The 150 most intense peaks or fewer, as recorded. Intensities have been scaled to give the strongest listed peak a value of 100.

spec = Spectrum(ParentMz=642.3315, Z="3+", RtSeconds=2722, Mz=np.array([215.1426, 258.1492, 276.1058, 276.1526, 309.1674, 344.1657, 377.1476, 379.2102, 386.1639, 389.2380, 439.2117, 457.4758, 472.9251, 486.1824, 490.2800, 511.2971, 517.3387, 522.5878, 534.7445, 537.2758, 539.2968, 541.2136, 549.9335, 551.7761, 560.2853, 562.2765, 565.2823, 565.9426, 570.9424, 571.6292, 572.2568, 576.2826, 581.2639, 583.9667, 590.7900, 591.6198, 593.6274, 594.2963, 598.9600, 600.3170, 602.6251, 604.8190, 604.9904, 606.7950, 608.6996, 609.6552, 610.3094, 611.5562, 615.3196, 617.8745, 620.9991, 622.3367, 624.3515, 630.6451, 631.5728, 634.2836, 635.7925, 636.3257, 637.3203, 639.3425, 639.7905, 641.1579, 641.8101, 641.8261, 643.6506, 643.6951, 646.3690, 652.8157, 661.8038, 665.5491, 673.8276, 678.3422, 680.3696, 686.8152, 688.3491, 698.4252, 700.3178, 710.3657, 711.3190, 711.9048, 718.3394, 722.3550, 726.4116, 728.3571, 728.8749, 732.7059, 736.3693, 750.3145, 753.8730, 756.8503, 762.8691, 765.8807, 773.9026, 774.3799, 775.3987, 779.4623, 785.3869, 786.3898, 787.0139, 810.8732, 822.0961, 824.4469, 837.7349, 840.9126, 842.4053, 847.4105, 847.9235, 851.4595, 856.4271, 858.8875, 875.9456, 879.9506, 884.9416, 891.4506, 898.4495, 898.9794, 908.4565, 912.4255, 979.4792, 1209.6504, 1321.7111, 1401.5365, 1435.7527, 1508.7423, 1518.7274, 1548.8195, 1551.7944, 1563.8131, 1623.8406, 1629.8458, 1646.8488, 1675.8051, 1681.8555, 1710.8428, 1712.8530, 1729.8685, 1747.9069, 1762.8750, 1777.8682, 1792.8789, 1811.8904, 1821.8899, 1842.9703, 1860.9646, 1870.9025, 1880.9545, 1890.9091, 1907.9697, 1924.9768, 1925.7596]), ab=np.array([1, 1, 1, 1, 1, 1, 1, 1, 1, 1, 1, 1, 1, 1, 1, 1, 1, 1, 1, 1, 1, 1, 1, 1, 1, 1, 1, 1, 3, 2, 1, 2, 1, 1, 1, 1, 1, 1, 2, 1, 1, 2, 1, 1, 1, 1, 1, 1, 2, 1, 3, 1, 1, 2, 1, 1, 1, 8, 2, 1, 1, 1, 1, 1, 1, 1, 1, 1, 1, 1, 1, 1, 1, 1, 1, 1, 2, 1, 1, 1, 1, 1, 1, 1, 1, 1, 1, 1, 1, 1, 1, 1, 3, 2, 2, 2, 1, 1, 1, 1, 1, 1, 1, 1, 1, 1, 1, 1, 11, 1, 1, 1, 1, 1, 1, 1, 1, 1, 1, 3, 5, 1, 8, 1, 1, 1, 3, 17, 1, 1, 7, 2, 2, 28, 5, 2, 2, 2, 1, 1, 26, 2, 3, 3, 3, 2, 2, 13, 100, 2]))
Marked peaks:
215.1426 → b2
276.1526 → y2
344.1657 → b3-18
377.1476 → internal TM(+15.99)Q
389.2380 → y3
490.2800 → y8^2+
551.7761 → b9^2+
604.8190 → y10^2+
620.9991 → precursor-64^3+
636.3257 → precursor-18^3+
639.3425 → y5
678.3422 → b12-18^2+
710.3657 → y6
773.9026 → y13-17^2+
847.4105 → y14-17^2+
1321.7111 → y11
1435.7527 → y12
1518.7274 → b13-18
1563.8131 → y13
1646.8488 → y14-64
1710.8428 → y14
1747.9069 → y15-64
1811.8904 → y15
1924.9768 → precursor
Assignment: LTM(+15.99)QNLNDRLASYLEK
Certainty: 0.70
Other candidates: ITM(+15.99)QNLNDRLASYLEK (prob. 0.15)

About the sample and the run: The sample analysed here came from Bos taurus. The sample: material: feces; setting: rewilded free-ranging herd, forest and coastal foraging; extract: microbial cell protein, in-gel tryptic digest. Enzyme: trypsin. The measurements were made on timsTOF Pro.